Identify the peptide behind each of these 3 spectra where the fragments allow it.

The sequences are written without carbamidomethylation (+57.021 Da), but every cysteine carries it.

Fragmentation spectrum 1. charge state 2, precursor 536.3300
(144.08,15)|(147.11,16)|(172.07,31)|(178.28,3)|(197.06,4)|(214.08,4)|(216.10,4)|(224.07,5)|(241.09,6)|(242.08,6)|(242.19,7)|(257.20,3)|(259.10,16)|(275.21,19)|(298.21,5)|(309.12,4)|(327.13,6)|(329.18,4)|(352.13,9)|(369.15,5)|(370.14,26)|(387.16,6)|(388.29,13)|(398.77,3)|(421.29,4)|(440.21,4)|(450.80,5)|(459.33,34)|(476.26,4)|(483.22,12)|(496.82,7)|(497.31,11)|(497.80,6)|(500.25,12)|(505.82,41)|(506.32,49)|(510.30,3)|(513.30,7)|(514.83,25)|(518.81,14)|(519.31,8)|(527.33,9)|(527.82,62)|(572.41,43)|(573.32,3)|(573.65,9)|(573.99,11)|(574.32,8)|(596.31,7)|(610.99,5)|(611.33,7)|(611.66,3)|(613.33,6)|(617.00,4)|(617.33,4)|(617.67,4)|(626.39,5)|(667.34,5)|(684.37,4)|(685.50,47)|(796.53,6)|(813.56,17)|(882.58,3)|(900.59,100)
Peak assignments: 900.59 = y8+ | 527.82 = precursor-NH3++ | 685.50 = y6+ | 572.41 = y5+ | 459.33 = y4+ | 172.07 = b1+ | 370.14 = b3-NH3+ | 275.21 = y2+ | 813.56 = y7+ | 259.10 = b2+ | 147.11 = y1+ | 144.08 = a1+ | 388.29 = y3+ | 500.25 = b4+ | 483.22 = b4-NH3+ | 527.33 = precursor-H2O++ | 596.31 = b5-NH3+ | 242.19 = int(LK) | 387.16 = b3+ | 613.33 = b5+ | 796.53 = y7-NH3+ | 242.08 = b2-NH3+ | 241.09 = b2-H2O+ | 667.34 = b6-NH3+ | 450.80 = y8++ | 298.21 = int(LLA) | 369.15 = b3-H2O+ | 684.37 = b6+ | 216.10 = int(SQ) | 329.18 = int(SQL) | 257.20 = y2-H2O+ | 398.77 = y7-NH3++ | 882.58 = y8-H2O+
Peptide call: [+43.0058]-QSQLLALKK (0.80)

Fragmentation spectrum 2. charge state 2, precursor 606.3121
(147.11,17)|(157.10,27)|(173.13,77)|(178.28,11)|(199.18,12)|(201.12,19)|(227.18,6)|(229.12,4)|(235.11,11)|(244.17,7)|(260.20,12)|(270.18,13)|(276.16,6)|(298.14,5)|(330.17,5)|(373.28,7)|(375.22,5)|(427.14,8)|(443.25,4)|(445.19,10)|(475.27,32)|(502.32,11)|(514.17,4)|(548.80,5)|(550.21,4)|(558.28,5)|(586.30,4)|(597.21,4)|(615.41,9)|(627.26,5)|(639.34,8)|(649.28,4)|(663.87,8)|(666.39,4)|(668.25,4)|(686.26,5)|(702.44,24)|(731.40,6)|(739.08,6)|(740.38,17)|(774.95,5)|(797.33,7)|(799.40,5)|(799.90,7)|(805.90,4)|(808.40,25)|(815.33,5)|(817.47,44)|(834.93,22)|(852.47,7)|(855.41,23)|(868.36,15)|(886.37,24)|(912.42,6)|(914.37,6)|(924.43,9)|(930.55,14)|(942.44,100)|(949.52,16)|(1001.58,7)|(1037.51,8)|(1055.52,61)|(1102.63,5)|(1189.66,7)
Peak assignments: 942.44 = y8+ | 1055.52 = y9+ | 157.10 = b1+ | 855.41 = y7+ | 740.38 = y6+ | 147.11 = y1+ | 270.18 = b2+ | 924.43 = y8-H2O+ | 639.34 = y5+ | 1037.51 = y9-H2O+ | 276.16 = y2+ | 330.17 = int(TVE) | 375.22 = y3+
Peptide call: [+43.0058]-ILSDTYTVEK (0.80)

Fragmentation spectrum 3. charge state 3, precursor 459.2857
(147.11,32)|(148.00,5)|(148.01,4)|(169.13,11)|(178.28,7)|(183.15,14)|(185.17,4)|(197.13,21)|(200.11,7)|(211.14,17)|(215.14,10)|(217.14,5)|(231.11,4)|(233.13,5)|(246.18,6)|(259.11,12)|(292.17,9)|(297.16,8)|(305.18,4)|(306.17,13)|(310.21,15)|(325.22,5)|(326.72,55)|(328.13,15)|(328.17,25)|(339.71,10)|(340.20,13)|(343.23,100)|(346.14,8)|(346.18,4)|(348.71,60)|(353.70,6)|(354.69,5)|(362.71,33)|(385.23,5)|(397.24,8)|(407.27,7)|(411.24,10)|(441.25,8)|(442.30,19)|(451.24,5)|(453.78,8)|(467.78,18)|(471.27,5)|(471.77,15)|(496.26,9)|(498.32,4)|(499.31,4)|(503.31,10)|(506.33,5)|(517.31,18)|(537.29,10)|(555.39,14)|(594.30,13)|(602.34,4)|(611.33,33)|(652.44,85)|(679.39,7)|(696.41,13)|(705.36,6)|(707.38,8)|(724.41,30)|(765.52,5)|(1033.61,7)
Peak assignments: 343.23 = y3+ | 652.44 = y6+ | 326.72 = y6++ | 362.71 = b6++ | 611.33 = b5+ | 147.11 = y1+ | 724.41 = b6+ | 197.13 = int(VP) | 442.30 = y4+ | 467.78 = b8++ | 517.31 = b9++ | 211.14 = int(LP) | 310.21 = int(PLV) | 555.39 = y5+ | 183.15 = int(LP-CO) | 306.17 = b5++ | 696.41 = a6+ | 594.30 = b5-NH3+ | 169.13 = int(VP-CO) | 411.24 = b7++ | 707.38 = b6-NH3+ | 297.16 = b5-H2O++ | 407.27 = int(PLVP) | 200.11 = b1+ | 1033.61 = b9+ | 246.18 = y2+ | 353.70 = b6-H2O++ | 233.13 = b4-NH3++ | 765.52 = y7+ | 325.22 = y3-H2O+ | 506.33 = int(PLVPV) | 385.23 = b3+
Peptide call: [+43.0058]-RKGPELPLVPVK (0.80)

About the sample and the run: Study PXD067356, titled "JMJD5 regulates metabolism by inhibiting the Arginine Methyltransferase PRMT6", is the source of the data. Species listed for the study: Homo sapiens and Mus musculus. The digestion used trypsin. Spectra from Orbitrap Fusion Lumos, fragmentation method HCD.